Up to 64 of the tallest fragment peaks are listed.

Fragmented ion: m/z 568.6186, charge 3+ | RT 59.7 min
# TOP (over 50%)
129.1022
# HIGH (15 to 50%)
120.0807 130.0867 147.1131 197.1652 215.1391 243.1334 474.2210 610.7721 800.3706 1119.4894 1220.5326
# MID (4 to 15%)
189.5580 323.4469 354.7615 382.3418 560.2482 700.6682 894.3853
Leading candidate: KLELTGDFHC(cam)QLDK
P(correct): 90%
Not ruled out: -
Modified residues: carbamidomethylation on C10 | Chemical formula: C74H118N20O24S | Calculated mass: 1702.8349 Da | Share of listed intensity explained: 79% | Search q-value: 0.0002 | Source protein: Speckle targeted PIP5K1A-regulated poly(A) polymerase-like (LOC113496117, A0A7E5VRX5) | Position in protein: 185-198 | Species: Trichoplusia ni | Neutral mass: 1702.834 Da | Residues whose order the peaks leave open: K1-L4, G6-D7, H9-D13
What each peak is: 120.0807 -> immonium F, 129.1022 -> y1-H2O, 130.0867 -> y1-NH3, 147.1131 -> y1, 215.1391 -> internal LT, 243.1334 -> internal LE, 474.2210 -> y7 2+, 560.2482 -> y9 2+, 610.7721 -> y10 2+, 800.3706 -> y6, 1119.4894 -> y9, 1220.5326 -> y10

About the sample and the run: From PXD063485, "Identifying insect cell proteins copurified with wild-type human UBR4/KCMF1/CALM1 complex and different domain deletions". The sample was taken from Trichoplusia ni. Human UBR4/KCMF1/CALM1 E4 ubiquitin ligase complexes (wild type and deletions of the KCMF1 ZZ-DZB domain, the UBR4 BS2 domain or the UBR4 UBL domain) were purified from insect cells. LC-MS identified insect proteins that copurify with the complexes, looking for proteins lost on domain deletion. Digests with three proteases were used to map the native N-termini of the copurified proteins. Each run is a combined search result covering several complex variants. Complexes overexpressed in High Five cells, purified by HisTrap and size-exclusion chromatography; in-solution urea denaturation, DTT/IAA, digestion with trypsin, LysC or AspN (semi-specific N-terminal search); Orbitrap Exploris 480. Conditions of this sample: strain: High Five cells; material: purified recombinant human UBR4/KCMF1/CALM1 complex with copurified insect proteins; extract: HisTrap affinity and size-exclusion purification. For digestion, trypsin was used. The mass spectrometer used was Orbitrap Exploris 480, with HCD as the fragmentation method.